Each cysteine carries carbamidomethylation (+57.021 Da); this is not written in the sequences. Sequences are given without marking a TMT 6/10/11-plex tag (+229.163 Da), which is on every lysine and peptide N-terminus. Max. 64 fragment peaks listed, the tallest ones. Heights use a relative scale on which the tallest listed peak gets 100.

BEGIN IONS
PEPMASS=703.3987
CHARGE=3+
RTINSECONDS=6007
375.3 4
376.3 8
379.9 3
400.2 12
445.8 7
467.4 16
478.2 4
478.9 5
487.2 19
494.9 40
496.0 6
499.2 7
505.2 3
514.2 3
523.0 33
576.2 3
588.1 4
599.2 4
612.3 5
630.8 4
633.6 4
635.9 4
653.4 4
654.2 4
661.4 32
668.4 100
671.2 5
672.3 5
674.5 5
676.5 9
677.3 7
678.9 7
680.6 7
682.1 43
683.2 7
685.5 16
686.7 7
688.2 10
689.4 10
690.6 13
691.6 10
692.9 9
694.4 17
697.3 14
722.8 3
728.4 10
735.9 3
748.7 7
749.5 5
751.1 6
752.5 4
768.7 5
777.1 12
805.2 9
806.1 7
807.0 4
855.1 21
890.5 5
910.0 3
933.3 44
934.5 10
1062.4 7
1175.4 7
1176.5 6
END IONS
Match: AAFSGNLTALPSHLVPAGR (confidence 90%)
PTMs: only the fixed ones
Monoisotopic mass: 2107.1741 Da
Backbone bonds with an ion: 7 of 18
Protein match: NACHT and WD repeat domain-containing protein 2 (Nwd2, Q6P5U7)
Residues: 21-39
Taxon: Mus musculus
Observed mass: 2107.174 Da
Stretches of unproven order: A1-N6, T8-A9, P11-H13, P16-R19
Identified fragments: y4 400.2 | y9^2+ 467.4 | y5 499.2 | y6 612.3 | parent-H2O^3+ 697.3 | b13^2+ 748.7 | b6 777.1 | b14^2+ 805.2 | b15^2+ 855.1 | b7 890.5 | y9 933.3 | y9 iso1 934.5 | b9 1062.4 | b10 1175.4 | b10 iso1 1176.5

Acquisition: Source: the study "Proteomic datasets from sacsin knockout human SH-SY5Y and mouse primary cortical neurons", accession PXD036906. The sample was taken from Mus musculus. The peptides come from proteins digested with trypsin. The fragmentation method was CID. Fragment tolerance: 0.5 m/z.